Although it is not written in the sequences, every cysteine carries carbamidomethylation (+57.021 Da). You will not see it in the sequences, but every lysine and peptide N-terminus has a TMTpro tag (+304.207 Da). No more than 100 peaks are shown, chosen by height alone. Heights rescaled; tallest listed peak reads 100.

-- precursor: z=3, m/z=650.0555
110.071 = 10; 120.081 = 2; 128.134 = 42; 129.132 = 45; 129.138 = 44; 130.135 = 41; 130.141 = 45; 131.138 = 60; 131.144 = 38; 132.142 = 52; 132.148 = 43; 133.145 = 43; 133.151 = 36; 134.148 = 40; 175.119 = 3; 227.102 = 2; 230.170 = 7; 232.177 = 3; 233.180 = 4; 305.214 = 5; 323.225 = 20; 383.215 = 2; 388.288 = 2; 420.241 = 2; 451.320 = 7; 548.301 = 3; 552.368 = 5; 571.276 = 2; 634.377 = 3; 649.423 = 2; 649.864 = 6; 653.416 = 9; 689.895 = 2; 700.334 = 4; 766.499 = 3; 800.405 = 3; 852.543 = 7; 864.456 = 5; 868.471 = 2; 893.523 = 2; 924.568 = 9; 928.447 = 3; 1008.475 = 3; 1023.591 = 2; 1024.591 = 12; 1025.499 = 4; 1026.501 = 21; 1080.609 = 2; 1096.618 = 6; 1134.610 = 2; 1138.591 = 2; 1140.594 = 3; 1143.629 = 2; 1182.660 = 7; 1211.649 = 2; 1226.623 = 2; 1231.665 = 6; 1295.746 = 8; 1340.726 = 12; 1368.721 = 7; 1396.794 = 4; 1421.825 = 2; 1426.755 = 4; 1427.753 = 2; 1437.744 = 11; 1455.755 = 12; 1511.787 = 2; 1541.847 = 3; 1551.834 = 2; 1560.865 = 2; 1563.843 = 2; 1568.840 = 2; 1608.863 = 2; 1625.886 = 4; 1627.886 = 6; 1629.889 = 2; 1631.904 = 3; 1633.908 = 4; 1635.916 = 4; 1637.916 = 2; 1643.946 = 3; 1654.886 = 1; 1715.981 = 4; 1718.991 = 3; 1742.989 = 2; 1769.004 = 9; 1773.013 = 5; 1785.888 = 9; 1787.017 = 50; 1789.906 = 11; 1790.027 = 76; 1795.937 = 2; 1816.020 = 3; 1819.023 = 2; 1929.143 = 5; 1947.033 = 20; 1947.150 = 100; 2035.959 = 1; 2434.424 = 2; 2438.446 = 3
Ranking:
* KDGDGTITTK (90%)
Precursor mass error: -0.6 ppm
Share of listed intensity explained: 53%
Backbone bonds with an ion: 7 of 9
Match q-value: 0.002
Peptide ends: one end was not made by the enzyme
Stretches of unproven order: G3-D4, G5-T6
Ion assignments: 451.320 is y1, 552.368 is y2, 653.416 is y3, 766.499 is y4, 924.568 is y6, 1096.618 is y8, 1211.649 is y9, 852.543 is b2, 1024.591 is b4, 1182.660 is b6, 1295.746 is b7, 1396.794 is b8, 689.895 is b8-H2O 2+, 305.214 is whole tag, 128.134 is reporter ion, 129.132 is reporter ion, 129.138 is reporter ion, 130.135 is reporter ion, 130.141 is reporter ion, 131.138 is reporter ion, 131.144 is reporter ion, 132.142 is reporter ion, 132.148 is reporter ion, 133.145 is reporter ion, 133.151 is reporter ion, 134.148 is reporter ion

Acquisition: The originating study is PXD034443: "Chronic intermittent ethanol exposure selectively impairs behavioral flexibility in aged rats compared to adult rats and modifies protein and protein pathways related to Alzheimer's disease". Sample organism: Rattus norvegicus. Experimental condition: material: hippocampus; time: aged (70 weeks old at start); tmt mix: ethanol gavage and water gavage rats; fraction: 17. Proteins were cut into peptides with trypsin. Instrument used: Q Exactive HF.